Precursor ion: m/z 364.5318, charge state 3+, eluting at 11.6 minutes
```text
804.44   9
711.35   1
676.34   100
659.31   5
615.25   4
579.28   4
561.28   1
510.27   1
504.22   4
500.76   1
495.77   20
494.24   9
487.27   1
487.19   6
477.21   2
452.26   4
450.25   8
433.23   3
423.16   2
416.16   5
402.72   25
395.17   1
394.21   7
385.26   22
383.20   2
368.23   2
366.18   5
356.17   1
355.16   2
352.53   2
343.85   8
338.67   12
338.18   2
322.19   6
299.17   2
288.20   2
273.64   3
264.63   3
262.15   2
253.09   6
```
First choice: TSVKPEQFR, very strong
Chemical formula: C48H78N14O15 | Mass error: -3.2 ppm | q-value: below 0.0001 | Source protein: Aconitate hydratase (acnA, Q1DCK3) | Observed mass: 1090.574 Da
Labelled peaks: y2 = 322.19, y5²⁺ = 338.67, internal-PEQ = 355.16, y6-NH3²⁺ = 394.21, y6²⁺ = 402.72, y3 = 450.25, y7²⁺ = 452.26, y8²⁺ = 495.77, y4-H2O = 561.28, y4 = 579.28, y5-NH3 = 659.31, y5 = 676.34, y6 = 804.44

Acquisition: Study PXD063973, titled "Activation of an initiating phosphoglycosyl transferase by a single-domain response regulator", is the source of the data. The specimen is from Myxococcus xanthus DK 1622. The study asks how the phosphorylated single-domain response regulator EpsW activates exopolysaccharide biosynthesis in Myxococcus xanthus. It compares whole-cell proteomes of an epsW deletion mutant and wild type, and uses MiniTurbo proximity labelling (mTurbo-EpsW versus an sfGFP-mTurbo control) in wild type, difE and difD difG mutant backgrounds to find EpsW interaction partners. Sample conditions: strain: DK1622 background; material: cells. Enzymatic digestion was performed using trypsin. Instrument used: Orbitrap Exploris 480. Fragmentation used: HCD.